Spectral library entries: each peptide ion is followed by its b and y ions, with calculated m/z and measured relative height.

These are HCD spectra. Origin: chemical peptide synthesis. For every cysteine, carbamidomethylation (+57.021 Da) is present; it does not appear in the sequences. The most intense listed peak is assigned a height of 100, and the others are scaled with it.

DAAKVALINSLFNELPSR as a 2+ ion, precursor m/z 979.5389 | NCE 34
175.119 15 y1
187.071 28 b2
258.108 18 b3
262.151 2 y2
359.204 40 y3
386.203 19 b4
472.288 31 y4
485.272 55 b5
556.309 32 b6
601.330 8 y5
669.393 17 b7
715.373 11 y6
782.477 6 b8
850.988 3 y15(2+)
862.442 17 y7
896.520 2 b9
975.526 13 y8
1062.558 26 y9
1176.601 76 y10
1289.685 66 y11
1402.769 51 y12
1473.806 100 y13
1486.790 2 b14
1572.874 43 y14
1700.969 4 y15

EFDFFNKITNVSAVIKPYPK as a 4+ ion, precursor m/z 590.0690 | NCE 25
244.166 6 y2
277.118 5 b2
392.145 1 b3
422.768 3 y7(2+)
439.591 6 y12(3+)
458.287 4 y8(2+)
501.803 19 y9(2+)
504.282 7 y4
519.984 8 y14(3+)
551.337 14 y10(2+)
557.998 31 y15(3+)
607.021 100 y16(3+)
608.358 48 y11(2+)
632.377 5 y5
656.044 37 y17(3+)
658.882 76 y12(2+)
694.386 63 y18(3+)
715.424 14 y13(2+)
743.409 6 y19(3+)
745.461 9 y6
779.472 3 y14(2+)
844.529 6 y7
910.027 1 y16(2+)
915.566 5 y8
1002.598 9 y9
1101.667 1 y10

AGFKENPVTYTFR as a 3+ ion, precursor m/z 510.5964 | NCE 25
129.066 1 b2
175.119 1 y1
293.653 1 y4(2+)
322.187 2 y2
324.161 3 b6(2+)
344.177 2 y5(2+)
372.687 17 b7(2+)
422.222 2 b8(2+)
423.235 8 y3
442.237 2 y7(2+)
472.745 7 b9(2+)
499.259 1 y8(2+)
586.298 17 y4
647.315 74 b6
687.346 100 y5
701.362 2 y11(2+)
729.872 1 y12(2+)
786.414 2 y6
843.436 2 b8

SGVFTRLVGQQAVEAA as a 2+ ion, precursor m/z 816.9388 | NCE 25
161.092 5 y2
244.129 5 b3
290.135 14 y3
389.203 6 y4
391.198 2 b4
460.240 3 y5
492.245 1 b5
523.293 4 b10(2+)
587.322 42 b11(2+)
588.299 6 y6
622.841 100 b12(2+)
648.346 6 b6
672.375 27 b13(2+)
716.357 1 y7
736.896 25 b14(2+)
761.430 10 b7
772.415 8 b15(2+)
773.379 4 y8
860.499 56 b8
872.447 1 y9
917.520 7 b9
1045.579 18 b10
1141.632 1 y11
1173.637 13 b11
1242.680 1 y12
1244.675 18 b12
1343.743 21 b13
1472.786 2 b14

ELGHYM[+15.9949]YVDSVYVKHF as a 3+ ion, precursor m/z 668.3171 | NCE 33
166.086 65 y1
303.145 100 y2
347.190 17 y5(2+)
431.240 38 y3
437.214 8 b4
530.309 24 y4
600.278 12 b5
693.372 53 y5
747.313 27 b6
792.440 13 y6
852.398 8 y13(2+)
879.472 18 y7
910.376 28 b7
994.499 28 y8

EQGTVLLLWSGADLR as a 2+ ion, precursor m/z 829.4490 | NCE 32
175.119 22 y1
258.108 10 b2
288.203 82 y2
315.130 5 b3
403.230 3 y3
416.178 6 b4
515.246 5 b5
531.289 18 y5
618.321 46 y6
628.330 5 b6
741.414 4 b7
804.400 100 y7
917.484 96 y8
1030.568 86 y9
1143.652 88 y10
1242.720 29 y11
1343.768 6 y12
1400.790 29 y13

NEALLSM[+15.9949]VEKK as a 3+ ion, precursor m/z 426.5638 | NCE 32
147.113 79 y1
244.093 34 b2
275.208 55 y2
315.130 17 b3
325.681 7 y5(2+)
369.197 77 y6(2+)
404.250 15 y3
425.739 72 y7(2+)
482.281 34 y8(2+)
503.319 31 y4
517.799 19 y9(2+)
541.298 67 b5
582.321 7 y10(2+)
650.354 20 y5
737.386 100 y6
850.470 33 y7

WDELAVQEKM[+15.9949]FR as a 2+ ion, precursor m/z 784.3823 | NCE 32
175.119 15 y1
302.114 69 b2
322.187 12 y2
427.713 3 y6(2+)
431.156 100 b3
469.223 16 y3
477.247 14 y7(2+)
512.766 17 y8(2+)
544.240 18 b4
569.308 20 y9(2+)
597.318 25 y4
615.277 18 b5
633.829 27 y10(2+)
691.343 19 y11(2+)
697.326 2 b11(2+)
714.346 8 b6
726.360 33 y5
842.404 1 b7
854.419 80 y6
953.487 65 y7
971.447 2 b8
1024.524 72 y8
1137.609 19 y9
1246.577 1 b10
1266.651 11 y10
1381.678 9 y11
1393.646 1 b11

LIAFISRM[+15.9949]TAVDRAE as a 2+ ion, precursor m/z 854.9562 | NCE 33
148.060 9 y1
219.098 7 y2
227.175 44 b2
298.213 45 b3
375.199 100 y3
445.281 25 b4
490.226 19 y4
558.365 4 b5
589.294 6 y5
660.331 35 y6
745.911 23 b13(2+)
761.379 18 y7
781.430 8 b14(2+)
908.414 5 y8
1219.687 7 b11
1334.714 15 b12

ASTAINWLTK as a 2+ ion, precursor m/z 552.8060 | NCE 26
147.113 9 y1
159.076 18 b2
248.160 22 y2
260.124 6 b3
331.161 15 b4
361.245 8 y3
387.729 7 y6(2+)
423.248 8 y7(2+)
444.245 3 b5
473.771 22 y8(2+)
517.287 3 y9(2+)
547.324 12 y4
661.367 68 y5
744.367 2 b7
774.451 100 y6
845.488 74 y7
857.452 1 b8
946.536 42 y8
1033.568 5 y9

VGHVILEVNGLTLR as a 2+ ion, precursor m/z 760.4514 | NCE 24
175.119 9 y1
288.203 7 y2
294.156 60 b3
389.251 10 y3
393.224 66 b4
506.309 49 b5
559.356 9 y5
619.393 30 b6
673.399 22 y6
682.406 72 y12(2+)
710.917 6 y13(2+)
748.435 19 b7
772.468 24 y7
847.504 10 b8
901.510 45 y8
961.547 5 b9
1014.594 79 y9
1127.678 100 y10
1131.652 5 b11
1226.747 24 y11

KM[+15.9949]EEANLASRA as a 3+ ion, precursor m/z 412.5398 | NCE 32
246.156 2 y2
259.158 2 y5(2+)
267.615 3 b4(2+)
276.138 5 b2
333.188 98 y3
360.155 1 b6(2+)
404.225 100 y4
405.180 4 b3
452.216 2 b8(2+)
517.309 22 y5
534.223 23 b4
605.260 18 b5
631.352 5 y6
719.303 16 b6